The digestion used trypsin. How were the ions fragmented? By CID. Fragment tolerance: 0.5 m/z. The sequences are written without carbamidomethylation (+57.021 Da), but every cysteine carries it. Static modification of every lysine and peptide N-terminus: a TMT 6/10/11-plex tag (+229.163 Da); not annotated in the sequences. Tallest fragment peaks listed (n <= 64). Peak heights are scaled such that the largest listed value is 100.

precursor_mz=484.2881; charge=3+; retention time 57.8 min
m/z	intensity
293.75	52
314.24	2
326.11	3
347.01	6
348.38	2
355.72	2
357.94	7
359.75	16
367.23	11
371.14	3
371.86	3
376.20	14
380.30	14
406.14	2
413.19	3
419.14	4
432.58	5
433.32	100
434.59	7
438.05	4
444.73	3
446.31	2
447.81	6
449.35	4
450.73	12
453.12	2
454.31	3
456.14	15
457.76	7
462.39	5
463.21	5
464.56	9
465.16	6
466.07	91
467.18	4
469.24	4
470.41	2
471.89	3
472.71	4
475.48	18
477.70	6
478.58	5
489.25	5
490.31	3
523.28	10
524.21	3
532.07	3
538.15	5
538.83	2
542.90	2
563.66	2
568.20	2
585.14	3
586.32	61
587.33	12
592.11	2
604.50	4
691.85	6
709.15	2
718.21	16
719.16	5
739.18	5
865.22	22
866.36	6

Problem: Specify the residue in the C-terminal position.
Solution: Lysine, written K.

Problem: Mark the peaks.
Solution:
376.20	y1 +K
489.25	y2 +I
586.32	y3 +P
293.75	y3(2+)
367.23	y4(2+) +F
718.21	b5
359.75	b5(2+)
865.22	b6 +F
433.32	b6(2+)
587.33	y3+i
719.16	b5+i
866.36	b6+i

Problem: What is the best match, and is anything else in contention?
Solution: SAVCAFPIK
Confidence: 99%

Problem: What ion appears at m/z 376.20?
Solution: mz=376.20; ion=y1; description=the last residue (K), charge 1+

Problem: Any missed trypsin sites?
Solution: There are none.

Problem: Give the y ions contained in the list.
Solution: y1, y2, y3 and y4.